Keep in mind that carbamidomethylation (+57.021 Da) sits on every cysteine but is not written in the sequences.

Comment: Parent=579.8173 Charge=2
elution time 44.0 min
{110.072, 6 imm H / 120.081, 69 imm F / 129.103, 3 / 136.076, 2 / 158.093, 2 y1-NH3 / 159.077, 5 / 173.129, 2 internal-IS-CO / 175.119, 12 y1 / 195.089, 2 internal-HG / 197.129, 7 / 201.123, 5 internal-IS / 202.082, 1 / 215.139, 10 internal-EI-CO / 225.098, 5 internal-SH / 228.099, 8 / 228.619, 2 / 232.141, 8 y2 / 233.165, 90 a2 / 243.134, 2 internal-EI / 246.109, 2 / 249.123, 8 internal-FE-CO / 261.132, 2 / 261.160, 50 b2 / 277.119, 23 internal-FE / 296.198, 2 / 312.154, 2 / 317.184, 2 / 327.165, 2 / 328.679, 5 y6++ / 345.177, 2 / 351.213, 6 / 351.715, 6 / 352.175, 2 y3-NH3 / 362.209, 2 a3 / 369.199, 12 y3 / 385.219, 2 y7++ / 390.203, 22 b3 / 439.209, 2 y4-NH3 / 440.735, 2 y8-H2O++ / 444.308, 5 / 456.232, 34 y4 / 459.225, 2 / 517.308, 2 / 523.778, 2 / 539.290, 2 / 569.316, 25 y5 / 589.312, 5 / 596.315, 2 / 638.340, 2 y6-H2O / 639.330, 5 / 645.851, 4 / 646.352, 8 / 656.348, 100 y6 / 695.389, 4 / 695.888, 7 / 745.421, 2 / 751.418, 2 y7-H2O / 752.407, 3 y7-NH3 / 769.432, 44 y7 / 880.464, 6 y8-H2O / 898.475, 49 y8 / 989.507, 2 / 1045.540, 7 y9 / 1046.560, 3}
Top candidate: LFEISLSHGR
Match confidence: 99%
Also possible: n/a
Elemental formula: C52H83N15O15
Calculated mass: 1157.6193 Da
Precursor error: +0.6 ppm
Matched intensity: 85%
Cleavages seen: 9 of 9
Measured neutral mass: 1157.620 Da

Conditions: Taxon: Homo sapiens. Ions fragmented via HCD.